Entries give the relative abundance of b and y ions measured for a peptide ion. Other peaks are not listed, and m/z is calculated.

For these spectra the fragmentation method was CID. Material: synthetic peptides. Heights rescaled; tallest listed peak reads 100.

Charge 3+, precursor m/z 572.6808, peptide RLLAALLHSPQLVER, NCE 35
175.119 : 3 (y1), 192.142 : 1 (b3++), 202.119 : 1 (y3++), 263.179 : 1 (b5++),
270.192 : 1 (b2), 304.162 : 2 (y2), 322.690 : 1 (y5++), 371.216 : 10 (y6++),
376.263 : 1 (b7++), 383.277 : 1 (b3), 403.230 : 4 (y3), 414.732 : 4 (y7++),
444.793 : 57 (b8++), 454.314 : 2 (b4), 483.262 : 32 (y8++), 488.309 : 65 (b9++),
516.314 : 6 (y4), 525.351 : 8 (b5), 536.835 : 2 (b10++), 539.804 : 3 (y9++),
596.346 : 1 (y10++), 600.864 : 4 (b11++), 638.435 : 26 (b6), 644.373 : 5 (y5),
657.406 : 6 (b12++), 706.940 : 6 (b13++), 723.925 : 8 (y13++), 741.425 : 100 (y6),
751.519 : 83 (b7), 771.462 : 13 (b14++), 780.467 : 3 (y14++), 828.457 : 63 (y7),
888.578 : 6 (b8), 965.516 : 13 (y8), 975.610 : 6 (b9), 1072.663 : 1 (b10),
1078.600 : 1 (y9), 1191.684 : 1 (y10), 1262.722 : 1 (y11)

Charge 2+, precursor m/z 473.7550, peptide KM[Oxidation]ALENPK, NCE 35
147.113 : 3 (y1), 230.633 : 1 (b4++), 244.129 : 17 (y4++), 244.166 : 17 (y2),
276.138 : 7 (b2), 295.154 : 1 (b5++), 336.190 : 1 (y6++), 347.175 : 3 (b3),
352.176 : 3 (b6++), 358.208 : 16 (y3), 409.707 : 15 (y7++), 487.251 : 6 (y4),
589.301 : 19 (b5), 600.335 : 34 (y5), 671.372 : 47 (y6), 703.344 : 19 (b6),
800.397 : 5 (b7), 818.408 : 100 (y7)

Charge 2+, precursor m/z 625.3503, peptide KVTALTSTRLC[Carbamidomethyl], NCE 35
179.048 : 2 (y1), 228.171 : 7 (b2), 257.173 : 1 (b5++), 292.133 : 8 (y2),
318.660 : 1 (y5++), 329.218 : 4 (b3), 351.213 : 1 (b7++), 369.184 : 2 (y6++),
400.255 : 7 (b4), 425.726 : 1 (y7++), 448.234 : 7 (y3), 461.245 : 1 (y8++),
479.788 : 13 (b9++), 511.769 : 1 (y9++), 513.340 : 27 (b5), 536.330 : 38 (b10++),
549.281 : 14 (y4), 561.303 : 2 (y10++), 614.387 : 8 (b6), 636.313 : 40 (y5),
701.419 : 6 (b7), 737.361 : 100 (y6), 802.467 : 3 (b8), 850.445 : 46 (y7),
921.482 : 29 (y8), 958.568 : 15 (b9), 1022.530 : 98 (y9), 1071.652 : 14 (b10),
1121.598 : 33 (y10)

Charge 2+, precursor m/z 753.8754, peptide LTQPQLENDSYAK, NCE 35
215.139 : 1 (b2), 218.150 : 1 (y2), 343.198 : 4 (b3), 381.213 : 1 (y3),
413.682 : 1 (y7++), 440.250 : 1 (b4), 468.245 : 3 (y4), 534.254 : 1 (y9++),
568.309 : 1 (b5), 582.780 : 17 (y10++), 646.810 : 20 (y11++), 681.393 : 4 (b6),
697.315 : 11 (y6), 697.333 : 11 (y12++), 810.436 : 3 (b7), 826.358 : 11 (y7),
924.479 : 1 (b8), 939.442 : 6 (y8), 1039.505 : 2 (b9), 1067.500 : 2 (y9),
1126.537 : 1 (b10), 1164.553 : 100 (y10), 1289.601 : 1 (b11), 1292.612 : 2 (y11),
1360.638 : 1 (b12)

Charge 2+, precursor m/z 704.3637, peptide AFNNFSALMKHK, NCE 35
219.113 : 4 (b2), 284.172 : 37 (y2), 333.156 : 10 (b3), 364.218 : 1 (y6++),
412.267 : 20 (y3), 447.199 : 16 (b4), 481.268 : 4 (y8++), 538.289 : 12 (y9++),
543.307 : 42 (y4), 594.267 : 33 (b5), 595.311 : 85 (y10++), 631.311 : 30 (b11++),
656.391 : 29 (y5), 668.845 : 30 (y11++), 681.299 : 20 (b6), 727.428 : 27 (y6),
752.336 : 8 (b7), 814.460 : 100 (y7), 865.420 : 25 (b8), 961.529 : 43 (y8),
996.461 : 23 (b9), 1075.572 : 22 (y9), 1124.556 : 16 (b10), 1189.615 : 18 (y10),
1261.615 : 11 (b11), 1336.683 : 1 (y11)

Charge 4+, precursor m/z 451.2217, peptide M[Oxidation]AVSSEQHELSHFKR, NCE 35
150.766 : 1 (y3+++), 152.111 : 1 (y2++), 175.119 : 4 (y1), 196.452 : 1 (y4+++),
219.080 : 14 (b2), 263.157 : 1 (y6+++), 294.174 : 2 (y4++), 303.214 : 2 (y2),
306.171 : 1 (y7+++), 318.148 : 14 (b3), 337.690 : 2 (y5++), 351.858 : 5 (y8+++),
394.232 : 6 (y6++), 394.544 : 6 (y9+++), 405.180 : 3 (b4), 437.558 : 9 (y10+++),
443.690 : 9 (b8++), 450.282 : 1 (y3), 458.754 : 3 (y7++), 466.569 : 24 (y11+++),
492.212 : 1 (b5), 508.211 : 2 (b9++), 527.283 : 10 (y8++), 528.602 : 100 (y13+++),
543.256 : 2 (b14+++), 552.281 : 27 (y14+++), 564.753 : 2 (b10++), 587.341 : 2 (y4),
591.312 : 7 (y9++), 608.269 : 1 (b11++), 621.255 : 3 (b6), 655.834 : 4 (y10++),
674.373 : 1 (y5), 699.350 : 8 (y11++), 742.866 : 14 (y12++), 749.313 : 1 (b7),
750.333 : 1 (b13++), 787.457 : 1 (y6), 792.400 : 1 (y13++), 814.380 : 1 (b14++),
916.500 : 1 (y7), 1128.499 : 1 (b10), 1310.660 : 1 (y10)

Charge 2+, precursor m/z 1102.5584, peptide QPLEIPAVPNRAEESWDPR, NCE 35
339.203 : 1 (b3), 387.199 : 1 (y3), 468.245 : 2 (b4), 573.270 : 1 (y9++),
573.278 : 1 (y4), 581.329 : 2 (b5), 608.346 : 1 (b11++), 630.292 : 2 (y10++),
660.310 : 18 (y5), 678.382 : 2 (b6), 678.818 : 2 (y11++), 708.386 : 1 (b13++),
728.352 : 2 (y12++), 749.419 : 3 (b7), 789.353 : 7 (y6), 812.397 : 5 (y14++),
816.423 : 3 (b15++), 848.488 : 1 (b8), 868.939 : 34 (y15++), 909.463 : 1 (b16++),
918.395 : 1 (y7), 933.461 : 5 (y16++), 945.540 : 1 (b9), 990.003 : 16 (y17++),
1015.503 : 3 (b18++), 1038.529 : 14 (y18++), 1059.583 : 9 (b10), 1145.533 : 1 (y9),
1215.684 : 2 (b11), 1286.722 : 1 (b12), 1356.629 : 2 (y11), 1415.764 : 2 (b13),
1455.698 : 1 (y12), 1526.735 : 2 (y13), 1544.807 : 11 (b14), 1623.787 : 1 (y14),
1631.839 : 1 (b15), 1736.871 : 1 (y15), 1817.918 : 1 (b16), 1932.945 : 100 (b17)

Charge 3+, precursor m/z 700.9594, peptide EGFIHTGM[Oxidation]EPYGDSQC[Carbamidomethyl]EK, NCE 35
276.155 : 1 (y2), 282.626 : 1 (y4++), 326.142 : 1 (y5++), 334.140 : 2 (b3),
343.169 : 1 (b6++), 383.655 : 1 (y6++), 412.166 : 4 (y7++), 436.186 : 10 (y3),
445.197 : 1 (b8++), 447.224 : 1 (b4), 493.698 : 1 (y8++), 509.719 : 5 (b9++),
542.224 : 100 (y9++), 558.245 : 7 (b10++), 564.245 : 5 (y4), 584.283 : 3 (b5),
606.745 : 5 (y10++), 639.777 : 17 (b11++), 651.277 : 15 (y5), 668.287 : 10 (b12++),
680.263 : 3 (y11++), 685.330 : 3 (b6), 725.801 : 7 (b13++), 742.352 : 1 (b7),
766.304 : 18 (y6), 769.317 : 3 (b14++), 823.325 : 67 (y7), 889.387 : 3 (b8),
913.361 : 2 (b16++), 957.904 : 2 (y16++), 977.883 : 7 (b17++), 986.388 : 18 (y8),
986.414 : 18 (y17++), 1018.430 : 15 (b9), 1083.441 : 22 (y9), 1115.483 : 1 (b10),
1212.484 : 1 (y10), 1278.546 : 1 (b11), 1335.567 : 1 (b12), 1450.594 : 1 (b13)

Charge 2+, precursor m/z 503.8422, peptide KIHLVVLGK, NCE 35
147.113 : 3 (y1), 204.134 : 9 (y2), 242.186 : 12 (b2), 258.181 : 2 (y5++),
296.202 : 1 (b5++), 314.723 : 1 (y6++), 317.218 : 16 (y3), 379.245 : 13 (b3),
383.253 : 100 (y7++), 402.279 : 8 (b7++), 416.287 : 18 (y4), 430.789 : 6 (b8++),
439.795 : 50 (y8++), 492.329 : 11 (b4), 515.355 : 19 (y5), 591.398 : 14 (b5),
628.439 : 41 (y6), 690.466 : 47 (b6), 765.498 : 95 (y7), 803.550 : 36 (b7),
860.572 : 22 (b8), 878.582 : 45 (y8)

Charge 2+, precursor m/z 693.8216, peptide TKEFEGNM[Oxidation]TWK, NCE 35
230.150 : 22 (b2), 318.155 : 1 (b5++), 333.192 : 8 (y2), 359.193 : 28 (b3),
434.240 : 9 (y3), 477.205 : 1 (b8++), 506.261 : 18 (b4), 527.729 : 1 (b9++),
579.250 : 1 (y9++), 581.275 : 6 (y4), 620.769 : 2 (b10++), 635.304 : 32 (b5),
643.298 : 19 (y10++), 752.340 : 70 (y6), 806.368 : 4 (b7), 881.382 : 40 (y7),
953.403 : 5 (b8), 1028.451 : 75 (y8), 1054.451 : 9 (b9), 1157.493 : 100 (y9),
1240.530 : 12 (b10)

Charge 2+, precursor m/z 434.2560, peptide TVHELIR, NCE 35
175.119 : 2 (y1), 201.123 : 3 (b2), 234.116 : 1 (b4++), 288.203 : 2 (y2),
334.198 : 100 (y5++), 338.182 : 5 (b3), 347.200 : 1 (b6++), 383.732 : 4 (y6++),
401.287 : 5 (y3), 467.225 : 2 (b4), 530.330 : 13 (y4), 580.309 : 1 (b5),
667.389 : 21 (y5), 693.393 : 1 (b6), 766.457 : 1 (y6)

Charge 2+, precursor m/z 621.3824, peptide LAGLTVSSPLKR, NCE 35
175.119 : 1 (y1), 185.128 : 5 (b2), 242.150 : 19 (b3), 303.214 : 2 (y2),
344.211 : 3 (y6++), 355.234 : 6 (b4), 393.745 : 6 (y7++), 416.298 : 2 (y3),
444.269 : 21 (y8++), 456.282 : 8 (b5), 500.811 : 16 (y9++), 513.351 : 26 (y4),
529.322 : 60 (y10++), 534.327 : 3 (b11++), 555.350 : 9 (b6), 564.840 : 25 (y11++),
600.383 : 37 (y5), 642.382 : 2 (b7), 687.415 : 100 (y6), 729.414 : 4 (b8),
786.483 : 62 (y7), 826.467 : 1 (b9), 887.531 : 92 (y8), 939.551 : 1 (b10),
1000.615 : 4 (y9), 1057.636 : 13 (y10), 1067.646 : 4 (b11), 1128.674 : 1 (y11)